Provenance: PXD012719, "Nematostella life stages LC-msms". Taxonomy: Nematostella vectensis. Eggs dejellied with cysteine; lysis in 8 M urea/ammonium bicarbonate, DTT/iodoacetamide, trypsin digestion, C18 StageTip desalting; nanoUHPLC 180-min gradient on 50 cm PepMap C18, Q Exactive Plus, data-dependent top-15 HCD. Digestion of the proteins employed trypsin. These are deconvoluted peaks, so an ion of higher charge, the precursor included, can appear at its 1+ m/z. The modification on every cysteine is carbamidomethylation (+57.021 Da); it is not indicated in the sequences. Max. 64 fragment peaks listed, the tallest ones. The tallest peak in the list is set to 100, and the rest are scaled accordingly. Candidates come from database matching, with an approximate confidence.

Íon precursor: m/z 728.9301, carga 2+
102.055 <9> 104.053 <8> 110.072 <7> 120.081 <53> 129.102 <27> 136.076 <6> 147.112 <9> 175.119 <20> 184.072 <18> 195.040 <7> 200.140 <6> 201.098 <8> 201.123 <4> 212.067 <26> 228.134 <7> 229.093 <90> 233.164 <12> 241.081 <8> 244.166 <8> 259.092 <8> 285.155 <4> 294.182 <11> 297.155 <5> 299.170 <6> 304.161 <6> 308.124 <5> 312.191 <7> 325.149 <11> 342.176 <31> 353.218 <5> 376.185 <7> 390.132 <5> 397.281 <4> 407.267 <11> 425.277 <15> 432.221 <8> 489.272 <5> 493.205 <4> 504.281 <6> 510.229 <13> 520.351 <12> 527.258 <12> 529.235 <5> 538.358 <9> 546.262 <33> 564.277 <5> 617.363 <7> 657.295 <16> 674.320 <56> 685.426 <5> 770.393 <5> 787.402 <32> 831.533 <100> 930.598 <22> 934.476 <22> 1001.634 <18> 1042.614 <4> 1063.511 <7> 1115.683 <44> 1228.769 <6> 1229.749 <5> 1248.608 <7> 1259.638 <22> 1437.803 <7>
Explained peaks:
mz,ion
120.081,imm(F)
129.102,y1-H2O
147.112,y1
200.140,NI-CO internal
201.098,a2
212.067,b2-NH3
228.134,NI internal
229.093,b2
285.155,NAV internal
294.182,y2
299.170,INA internal
312.191,PTL internal
325.149,b3-NH3
342.176,b3
407.267,y3
425.277,PTLL internal
510.229,b5-NH3
520.351,y4
527.258,b5
538.358,PTLLL internal
685.426,PTLLLF internal
831.533,y7
930.598,y8
1001.634,y9
1115.683,y10
1228.769,y11
Hits:
- NNINAVPTLLLFK (confidence 99%)
Modified residues: none
Formula: C68H113N17O18
Monoisotopic mass: 1455.8449 Da
Intensity explained: 58%
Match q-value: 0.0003
Organism: Nematostella vectensis
Observed mass: 1455.846 Da
Stretches of unproven order: P7-L9